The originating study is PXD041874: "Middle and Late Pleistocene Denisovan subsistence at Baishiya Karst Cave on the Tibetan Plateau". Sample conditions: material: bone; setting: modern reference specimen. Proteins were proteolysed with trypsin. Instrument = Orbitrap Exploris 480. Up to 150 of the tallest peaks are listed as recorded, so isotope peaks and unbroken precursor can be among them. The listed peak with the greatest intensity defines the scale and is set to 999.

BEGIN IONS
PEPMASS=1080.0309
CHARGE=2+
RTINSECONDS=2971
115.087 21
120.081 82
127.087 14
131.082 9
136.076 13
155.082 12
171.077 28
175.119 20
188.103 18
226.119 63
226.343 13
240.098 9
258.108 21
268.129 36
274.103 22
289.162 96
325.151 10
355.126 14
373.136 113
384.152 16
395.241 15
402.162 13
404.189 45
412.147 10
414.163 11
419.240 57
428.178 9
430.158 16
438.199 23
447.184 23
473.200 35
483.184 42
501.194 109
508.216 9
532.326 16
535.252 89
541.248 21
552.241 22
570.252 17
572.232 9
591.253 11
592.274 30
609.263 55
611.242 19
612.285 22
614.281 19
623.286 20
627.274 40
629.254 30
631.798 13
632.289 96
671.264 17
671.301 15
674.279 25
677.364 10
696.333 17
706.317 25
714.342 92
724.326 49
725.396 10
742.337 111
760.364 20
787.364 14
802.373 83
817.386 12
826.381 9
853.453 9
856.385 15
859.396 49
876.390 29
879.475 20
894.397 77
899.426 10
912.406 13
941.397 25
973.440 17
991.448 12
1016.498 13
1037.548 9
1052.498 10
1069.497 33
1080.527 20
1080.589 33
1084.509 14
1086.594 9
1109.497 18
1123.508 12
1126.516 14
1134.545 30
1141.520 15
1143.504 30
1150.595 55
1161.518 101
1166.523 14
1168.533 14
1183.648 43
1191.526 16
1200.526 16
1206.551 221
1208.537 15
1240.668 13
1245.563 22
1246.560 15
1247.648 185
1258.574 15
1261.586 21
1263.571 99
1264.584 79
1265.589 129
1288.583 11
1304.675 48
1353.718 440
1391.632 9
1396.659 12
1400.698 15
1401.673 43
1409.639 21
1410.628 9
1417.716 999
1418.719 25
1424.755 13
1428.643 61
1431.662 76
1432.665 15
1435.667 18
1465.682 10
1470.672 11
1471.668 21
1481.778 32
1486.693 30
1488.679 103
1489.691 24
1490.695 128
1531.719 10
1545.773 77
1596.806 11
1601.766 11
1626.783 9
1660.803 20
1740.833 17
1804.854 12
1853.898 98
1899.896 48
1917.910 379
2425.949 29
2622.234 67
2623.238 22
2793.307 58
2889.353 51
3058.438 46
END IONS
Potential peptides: {"AGLP(+15.99)GSDGAP(+15.99)GPP(+15.99)GTSLM(+15.99)LPFR": 0.70}
Interpreted peaks: imm(F) (120.081); y1 (175.119); int P(+15.99)GS-H2O (240.098); int P(+15.99)GS (258.108); int P(+15.99)GP (268.129); int GPP(+15.99)G (325.151); int P(+15.99)GSD (373.136); y3 (419.240); int P(+15.99)GSDG (430.158); int P(+15.99)GPP(+15.99)G (438.199); int P(+15.99)GSDGA (501.194); y4 (532.326); b7 (614.281); b8 (671.301); a9 (714.342); b9-H2O (724.326); b9 (742.337); y7 (879.475); b11-H2O (894.397); b11 (912.406); b12-H2O (991.448); y9 (1037.548); y10-CH4SO (1086.594); y10 (1150.595); b14-H2O (1161.518); y11-CH4SO (1183.648); y12-CH4SO (1240.668); y11 (1247.648); y12 (1304.675); y13-CH4SO (1353.718); y13-NH3 (1400.698); y13 (1417.716); y13 iso1 (1418.719); y14-CH4SO (1424.755); y15-CH4SO (1481.778); y15 (1545.773); y16-CH4SO (1596.806); y16 (1660.803); y18 (1804.854); y19-CH4SO (1853.898); y19-H2O (1899.896); y19 (1917.910)